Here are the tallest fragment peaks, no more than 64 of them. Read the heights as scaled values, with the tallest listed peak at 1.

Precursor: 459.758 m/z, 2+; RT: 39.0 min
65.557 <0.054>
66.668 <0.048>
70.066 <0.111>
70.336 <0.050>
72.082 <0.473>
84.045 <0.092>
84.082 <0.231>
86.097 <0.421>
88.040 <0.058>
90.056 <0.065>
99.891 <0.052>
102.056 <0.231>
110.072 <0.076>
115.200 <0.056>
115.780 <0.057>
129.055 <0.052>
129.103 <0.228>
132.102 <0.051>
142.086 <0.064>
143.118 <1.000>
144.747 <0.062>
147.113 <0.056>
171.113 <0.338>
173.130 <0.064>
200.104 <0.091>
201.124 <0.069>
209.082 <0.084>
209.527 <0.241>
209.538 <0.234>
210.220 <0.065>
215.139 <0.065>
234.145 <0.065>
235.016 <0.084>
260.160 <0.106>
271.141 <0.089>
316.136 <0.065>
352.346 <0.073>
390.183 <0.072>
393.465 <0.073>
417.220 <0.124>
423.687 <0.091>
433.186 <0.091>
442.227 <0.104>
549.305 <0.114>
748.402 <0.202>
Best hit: AVAQAIMSK
Est. probability: 95%
Next best: nothing close
PTMs: none | Formula: C39H71N11O12S | Matched intensity: 55% | Bonds covered: 4 of 8 | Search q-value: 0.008 | Protein: Glutathione hydrolase 5 proenzyme (GGT5, P36269) | Position in protein: 498-506 | Precursor neutral mass: 917.501 Da
Annotation: 72.082 [V immonium]; 84.045 [Q-NH3 immonium]; 84.082 [K-NH3 immonium]; 86.097 [L/I immonium]; 129.103 [y1-H2O]; 143.118 [a2]; 147.113 [y1]; 171.113 [b2]; 200.104 [internal AQ]; 234.145 [y2]; 271.141 [internal AQA]; 549.305 [y5]; 748.402 [y7]

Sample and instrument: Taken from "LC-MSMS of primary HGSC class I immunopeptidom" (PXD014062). Organism of origin: Homo sapiens. Sample conditions: material: ovarian tumor tissue; clinical group: high-grade serous ovarian carcinoma; extract: MHC class I immunoprecipitated peptides (W6/32). The spectra come from peptides that were not subjected to protease digestion. Measured on Q Exactive HF.